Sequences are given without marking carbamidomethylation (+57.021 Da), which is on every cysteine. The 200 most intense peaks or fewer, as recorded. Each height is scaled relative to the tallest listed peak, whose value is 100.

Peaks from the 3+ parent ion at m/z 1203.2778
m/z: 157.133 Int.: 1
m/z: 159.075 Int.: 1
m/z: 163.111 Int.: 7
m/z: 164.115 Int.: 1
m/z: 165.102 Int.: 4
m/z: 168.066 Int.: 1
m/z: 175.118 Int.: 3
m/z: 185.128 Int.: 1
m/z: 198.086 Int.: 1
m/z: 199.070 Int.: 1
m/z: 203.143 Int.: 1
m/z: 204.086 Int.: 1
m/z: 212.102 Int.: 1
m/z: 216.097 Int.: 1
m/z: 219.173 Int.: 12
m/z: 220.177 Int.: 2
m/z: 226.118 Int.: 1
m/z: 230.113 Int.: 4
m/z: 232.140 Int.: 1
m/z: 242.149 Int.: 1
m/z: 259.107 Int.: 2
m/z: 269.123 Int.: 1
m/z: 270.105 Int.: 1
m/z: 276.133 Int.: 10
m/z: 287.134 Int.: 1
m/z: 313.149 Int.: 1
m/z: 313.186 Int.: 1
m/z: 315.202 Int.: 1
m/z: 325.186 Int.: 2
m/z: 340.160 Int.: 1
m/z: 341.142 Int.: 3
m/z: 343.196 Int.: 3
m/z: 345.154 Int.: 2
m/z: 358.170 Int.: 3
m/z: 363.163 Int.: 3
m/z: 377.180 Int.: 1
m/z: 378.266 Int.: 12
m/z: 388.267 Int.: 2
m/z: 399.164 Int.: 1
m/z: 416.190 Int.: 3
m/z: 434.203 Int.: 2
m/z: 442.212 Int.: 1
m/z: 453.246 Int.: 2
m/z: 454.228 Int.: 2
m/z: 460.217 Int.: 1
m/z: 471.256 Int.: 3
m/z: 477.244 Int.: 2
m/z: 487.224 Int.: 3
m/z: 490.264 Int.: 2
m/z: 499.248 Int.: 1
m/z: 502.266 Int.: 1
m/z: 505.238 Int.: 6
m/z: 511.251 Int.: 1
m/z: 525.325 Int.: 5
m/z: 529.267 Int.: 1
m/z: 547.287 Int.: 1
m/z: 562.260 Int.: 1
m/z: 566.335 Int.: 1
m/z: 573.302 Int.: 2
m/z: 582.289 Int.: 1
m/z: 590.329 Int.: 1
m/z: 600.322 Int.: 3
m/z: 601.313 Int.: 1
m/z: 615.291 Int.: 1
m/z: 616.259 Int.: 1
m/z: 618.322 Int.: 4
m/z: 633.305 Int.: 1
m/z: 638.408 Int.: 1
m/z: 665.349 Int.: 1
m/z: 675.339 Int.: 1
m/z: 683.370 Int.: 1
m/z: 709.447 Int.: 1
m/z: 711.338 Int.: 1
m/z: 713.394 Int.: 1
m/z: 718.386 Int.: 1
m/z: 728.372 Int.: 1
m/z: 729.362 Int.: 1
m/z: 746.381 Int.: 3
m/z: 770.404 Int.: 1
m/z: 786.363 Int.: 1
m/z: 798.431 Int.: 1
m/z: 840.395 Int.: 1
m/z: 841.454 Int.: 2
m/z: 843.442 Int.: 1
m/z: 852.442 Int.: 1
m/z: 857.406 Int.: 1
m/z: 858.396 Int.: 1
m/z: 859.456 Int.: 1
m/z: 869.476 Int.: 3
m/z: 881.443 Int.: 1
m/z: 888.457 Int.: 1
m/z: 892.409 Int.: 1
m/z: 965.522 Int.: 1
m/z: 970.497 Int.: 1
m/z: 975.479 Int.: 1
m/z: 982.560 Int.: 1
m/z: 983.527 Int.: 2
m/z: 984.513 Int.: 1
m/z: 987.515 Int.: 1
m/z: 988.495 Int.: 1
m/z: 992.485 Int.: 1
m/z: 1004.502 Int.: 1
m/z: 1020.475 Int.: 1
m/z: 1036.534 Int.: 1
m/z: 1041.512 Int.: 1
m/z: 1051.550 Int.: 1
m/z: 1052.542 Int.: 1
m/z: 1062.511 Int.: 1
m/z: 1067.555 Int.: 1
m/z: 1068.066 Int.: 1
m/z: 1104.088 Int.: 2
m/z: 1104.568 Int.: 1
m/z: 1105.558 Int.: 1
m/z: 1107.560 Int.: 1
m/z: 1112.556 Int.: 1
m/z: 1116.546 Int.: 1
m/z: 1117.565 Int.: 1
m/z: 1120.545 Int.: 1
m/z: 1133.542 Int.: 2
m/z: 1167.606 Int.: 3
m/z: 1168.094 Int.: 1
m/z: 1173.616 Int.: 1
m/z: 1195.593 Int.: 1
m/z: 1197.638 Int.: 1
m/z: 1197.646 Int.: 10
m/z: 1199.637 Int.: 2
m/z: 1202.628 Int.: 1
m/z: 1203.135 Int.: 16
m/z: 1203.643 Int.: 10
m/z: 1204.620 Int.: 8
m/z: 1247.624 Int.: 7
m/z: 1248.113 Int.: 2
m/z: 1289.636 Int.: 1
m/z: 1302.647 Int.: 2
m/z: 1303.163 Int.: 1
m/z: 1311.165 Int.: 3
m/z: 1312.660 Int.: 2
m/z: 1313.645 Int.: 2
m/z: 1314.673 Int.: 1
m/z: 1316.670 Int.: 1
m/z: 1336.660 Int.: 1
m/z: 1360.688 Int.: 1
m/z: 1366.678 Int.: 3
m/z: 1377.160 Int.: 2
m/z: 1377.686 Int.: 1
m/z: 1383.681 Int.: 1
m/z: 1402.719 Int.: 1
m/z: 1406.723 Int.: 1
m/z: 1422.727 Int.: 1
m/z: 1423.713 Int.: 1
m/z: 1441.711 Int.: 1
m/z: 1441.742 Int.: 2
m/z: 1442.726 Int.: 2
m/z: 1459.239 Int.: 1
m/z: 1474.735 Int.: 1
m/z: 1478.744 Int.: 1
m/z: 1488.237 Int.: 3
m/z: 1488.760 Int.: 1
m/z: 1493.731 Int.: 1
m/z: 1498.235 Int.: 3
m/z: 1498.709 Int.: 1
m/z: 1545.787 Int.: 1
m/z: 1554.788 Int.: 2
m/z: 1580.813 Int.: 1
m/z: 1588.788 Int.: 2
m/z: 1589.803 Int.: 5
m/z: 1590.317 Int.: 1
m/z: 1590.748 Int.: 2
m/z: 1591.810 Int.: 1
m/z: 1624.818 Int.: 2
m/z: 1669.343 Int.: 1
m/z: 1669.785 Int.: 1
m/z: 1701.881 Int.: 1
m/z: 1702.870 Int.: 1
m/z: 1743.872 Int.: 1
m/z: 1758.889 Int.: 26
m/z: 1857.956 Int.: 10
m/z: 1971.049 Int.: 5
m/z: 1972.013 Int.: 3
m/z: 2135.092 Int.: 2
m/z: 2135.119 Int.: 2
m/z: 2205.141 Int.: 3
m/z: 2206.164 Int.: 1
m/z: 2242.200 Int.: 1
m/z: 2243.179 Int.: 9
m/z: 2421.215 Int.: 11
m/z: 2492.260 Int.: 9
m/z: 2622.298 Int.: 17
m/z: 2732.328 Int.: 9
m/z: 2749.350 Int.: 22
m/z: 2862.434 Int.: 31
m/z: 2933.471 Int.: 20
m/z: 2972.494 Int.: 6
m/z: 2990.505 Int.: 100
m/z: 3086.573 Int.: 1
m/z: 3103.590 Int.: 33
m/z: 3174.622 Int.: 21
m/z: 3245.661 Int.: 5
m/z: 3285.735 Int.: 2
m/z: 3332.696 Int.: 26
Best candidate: FQSAAIGALQEASEAYLVGLFEDTNLCAIHAK[+14.0157]R (85%)
Modified residues: methylation on K32 | Error: -0.7 ppm | Share of listed intensity explained: 66% | Bond coverage: 28 of 32 | Protein match: Histone H3.3 (H3-3A, P84243) | Position in protein: 85-117 | Protein's organism: Homo sapiens | Measured neutral mass: 3606.812 Da
Identified fragments:
internal AI-CO 157.13
internal SA 159.08
y1+ 175.12
internal AI 185.13
internal QS-H2O 198.09
internal SAA-H2O 212.10
internal QS 216.10
internal SAA 230.11
internal LQ 242.15
b2-NH3+ 259.11
internal QSA-H2O 269.12
b2+ 276.13
internal QSA 287.13
internal ALQ 313.19
internal SAAI 343.20
b3-H2O+ 345.15
internal QSAA 358.17
b3+ 363.16
y3+ 388.27
b4-H2O+ 416.19
b4+ 434.20
a5+ 477.24
b5-H2O+ 487.22
b5+ 505.24
y4+ 525.33
y10-H2O++ 590.33
b6+ 618.32
y5+ 638.41
b7+ 675.34
y6+ 709.45
a8+ 718.39
b8-H2O+ 728.37
b8-NH3+ 729.36
b8+ 746.38
b9-H2O+ 841.45
y7-NH3+ 852.44
b9+ 859.46
y7+ 869.48
y8-NH3+ 965.52
b10-NH3+ 970.50
y8+ 982.56
b10+ 987.52
y18++ 1067.56
y18++ isotope 1068.07
y20++ 1167.61
y10+ 1197.65
y23-NH3++ 1302.65
y23++ 1311.17
y24-NH3++ 1366.68
y25-H2O++ 1422.73
y12-H2O+ 1423.71
y12+ 1441.71
y13+ 1588.79
y14+ 1701.88
y14+ isotope 1702.87
y15+ 1758.89
y16+ 1857.96
y17+ 1971.05
y19+ 2205.14
y21+ 2421.22
y22+ 2492.26
y24-NH3+ 2732.33
y24+ 2749.35
y25+ 2862.43
y26+ 2933.47
y27-H2O+ 2972.49
y27+ 2990.51
y28-NH3+ 3086.57
y28+ 3103.59
y29+ 3174.62
y30+ 3245.66
y31+ 3332.70

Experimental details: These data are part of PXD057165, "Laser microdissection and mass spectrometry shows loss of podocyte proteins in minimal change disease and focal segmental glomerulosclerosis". The sample comes from Homo sapiens. FFPE kidney sections on PEN slides, deparaffinized; glomeruli laser-microdissected; proteins extracted by heating at 98°C in Tris/zwittergent, reduced with TCEP, alkylated with iodoacetamide, digested with trypsin/LysC; label-free LC-MS/MS on Q Exactive. Recorded for this sample: material: kidney glomeruli (laser-microdissected, FFPE biopsy); clinical group: primary focal segmental glomerulosclerosis. The proteins were cleaved with trypsin. Measured on Q Exactive.